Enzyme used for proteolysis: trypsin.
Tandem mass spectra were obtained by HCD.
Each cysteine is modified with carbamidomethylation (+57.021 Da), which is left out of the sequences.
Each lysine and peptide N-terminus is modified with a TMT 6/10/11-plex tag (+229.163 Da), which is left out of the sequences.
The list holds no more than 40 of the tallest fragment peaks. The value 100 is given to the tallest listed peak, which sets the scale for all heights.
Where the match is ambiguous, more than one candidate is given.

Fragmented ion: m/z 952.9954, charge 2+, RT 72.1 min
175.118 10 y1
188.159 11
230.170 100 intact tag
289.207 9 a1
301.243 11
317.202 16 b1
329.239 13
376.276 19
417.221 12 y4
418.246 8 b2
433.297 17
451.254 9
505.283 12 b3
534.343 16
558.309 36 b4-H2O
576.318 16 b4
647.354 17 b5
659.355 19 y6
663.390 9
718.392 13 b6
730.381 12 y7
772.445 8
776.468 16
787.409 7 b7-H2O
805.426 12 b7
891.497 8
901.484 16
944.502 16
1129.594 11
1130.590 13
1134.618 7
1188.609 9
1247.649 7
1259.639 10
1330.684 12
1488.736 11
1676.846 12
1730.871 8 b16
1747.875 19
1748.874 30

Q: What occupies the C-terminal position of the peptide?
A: R = arginine.

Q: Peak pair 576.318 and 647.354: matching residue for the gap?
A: The two peaks differ by 71.036; this matches alanine (A), residue mass 71.037.

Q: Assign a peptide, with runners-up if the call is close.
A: STSAAASLQEALENAGR
Match probability: 99%

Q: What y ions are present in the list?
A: y1, y4, y6 and y7.

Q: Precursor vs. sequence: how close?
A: The expected m/z is 952.9974, making the error -2.1 ppm.